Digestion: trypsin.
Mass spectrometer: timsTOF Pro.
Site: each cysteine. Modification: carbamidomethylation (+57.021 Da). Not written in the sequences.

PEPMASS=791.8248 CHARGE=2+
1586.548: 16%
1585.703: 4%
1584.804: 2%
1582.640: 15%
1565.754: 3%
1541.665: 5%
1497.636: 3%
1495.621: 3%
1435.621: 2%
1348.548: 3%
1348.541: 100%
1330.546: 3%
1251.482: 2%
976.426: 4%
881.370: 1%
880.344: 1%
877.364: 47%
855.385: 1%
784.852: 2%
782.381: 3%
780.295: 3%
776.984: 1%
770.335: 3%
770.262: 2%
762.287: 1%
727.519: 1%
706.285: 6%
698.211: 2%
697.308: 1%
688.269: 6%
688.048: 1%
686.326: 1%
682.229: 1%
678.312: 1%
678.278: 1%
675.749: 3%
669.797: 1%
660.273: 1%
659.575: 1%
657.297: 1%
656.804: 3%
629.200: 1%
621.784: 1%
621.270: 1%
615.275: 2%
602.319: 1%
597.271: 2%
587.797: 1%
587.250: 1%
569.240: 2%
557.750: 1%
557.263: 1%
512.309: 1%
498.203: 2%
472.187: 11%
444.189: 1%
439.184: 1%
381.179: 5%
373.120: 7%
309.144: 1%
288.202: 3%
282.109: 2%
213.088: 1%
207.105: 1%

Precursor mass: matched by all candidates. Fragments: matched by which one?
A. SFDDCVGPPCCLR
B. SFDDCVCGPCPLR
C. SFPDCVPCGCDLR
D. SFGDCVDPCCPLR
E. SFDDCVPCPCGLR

C fits best. Ion types: b and y; matched: 3 for A, 3 for B, 8 for C, 3 for D and 4 for E.

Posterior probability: 0.99
Fragment assignments: 213.088 (int(PD)), 288.202 (y2), 439.184 (y7^2+), 472.187 (int(PDCV)), 569.240 (int(PDCVP)), 688.269 (b6-H2O), 706.285 (b6), 877.364 (y7), 976.426 (y8), 1251.482 (y10), 1348.541 (y11), 1495.621 (y12), 1582.640 (parent)